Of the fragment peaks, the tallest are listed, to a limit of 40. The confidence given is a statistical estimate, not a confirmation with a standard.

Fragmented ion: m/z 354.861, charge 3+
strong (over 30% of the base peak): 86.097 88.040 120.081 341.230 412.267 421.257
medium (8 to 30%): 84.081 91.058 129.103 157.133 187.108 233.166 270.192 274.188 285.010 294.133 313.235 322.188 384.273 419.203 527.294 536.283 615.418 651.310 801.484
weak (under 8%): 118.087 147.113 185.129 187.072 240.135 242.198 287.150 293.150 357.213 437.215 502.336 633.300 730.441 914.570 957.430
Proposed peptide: RLAADDFRV
Reliability: 0.99
Chemical formula: C46H75N15O14; Intensity explained: 69%; Bonds covered: 7 of 8; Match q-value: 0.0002; Protein: Keratin, type I cytoskeletal 18 (KRT18, P05783); Position in protein: 158-166; Organism: Homo sapiens; Precursor neutral mass: 1061.561 Da
What each peak is: 120.081 F immonium, 341.230 b3, 421.257 y3, 86.097 L/I immonium, 88.040 D immonium, 412.267 b4, 536.283 y4, 313.235 a3, 270.192 b2, 384.273 a4, 527.294 b5, 651.310 y5, 274.188 y2, 419.203 DFR internal, 157.133 LA-CO internal, 633.300 y5-H2O, 187.072 AD internal, 242.198 a2, 118.087 y1, 185.129 LA internal

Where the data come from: The biological source of the sample is Homo sapiens. The peptides were analyzed without enzymatic digestion. Acquired on orbitrap.